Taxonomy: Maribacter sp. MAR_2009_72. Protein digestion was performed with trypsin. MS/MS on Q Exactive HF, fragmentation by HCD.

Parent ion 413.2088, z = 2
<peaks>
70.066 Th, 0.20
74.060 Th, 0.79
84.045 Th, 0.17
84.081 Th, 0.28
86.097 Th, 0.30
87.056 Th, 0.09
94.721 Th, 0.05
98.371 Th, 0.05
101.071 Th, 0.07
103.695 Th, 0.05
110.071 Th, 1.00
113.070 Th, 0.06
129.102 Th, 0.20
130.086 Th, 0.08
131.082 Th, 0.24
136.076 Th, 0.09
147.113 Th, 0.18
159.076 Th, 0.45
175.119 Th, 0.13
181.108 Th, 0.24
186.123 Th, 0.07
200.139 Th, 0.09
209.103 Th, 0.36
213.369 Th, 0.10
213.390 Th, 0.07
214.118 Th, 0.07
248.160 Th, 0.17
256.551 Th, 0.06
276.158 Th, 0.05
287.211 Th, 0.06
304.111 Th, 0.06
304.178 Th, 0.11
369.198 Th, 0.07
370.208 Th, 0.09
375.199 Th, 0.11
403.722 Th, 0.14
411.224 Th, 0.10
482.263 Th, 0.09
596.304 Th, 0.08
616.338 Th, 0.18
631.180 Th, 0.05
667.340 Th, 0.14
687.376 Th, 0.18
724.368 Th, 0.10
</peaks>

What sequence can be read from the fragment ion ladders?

The neutral mass of the precursor (m/z 413.2088, 2+) is 824.403 Da.

Here is the y series, read from the C-terminus and starting from water plus a proton (19.018):
y1 147.113: +128.095 = K
y2 248.160: +101.047 = T
y3 411.224: +163.064 = Y
y4 482.263: +71.039 = A
y5 596.304: +114.041 = N
y6 667.340: +71.036 = A
y7 724.368: +57.028 = G
MH+ exceeds the last y ion by 101.04, corresponding to T

The assignment is TGANAYTK, and calculation gives its mass as 824.403 Da.

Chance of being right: 99%
Assignments:
- 74.06: a1
- 84.08: imm K-NH3
- 87.06: imm N
- 129.10: y1-H2O
- 130.09: y1-NH3
- 131.08: a2
- 136.08: imm Y
- 147.11: y1
- 159.08: b2
- 248.16: y2
- 411.22: y3
- 482.26: y4
- 596.30: y5
- 667.34: y6
- 724.37: y7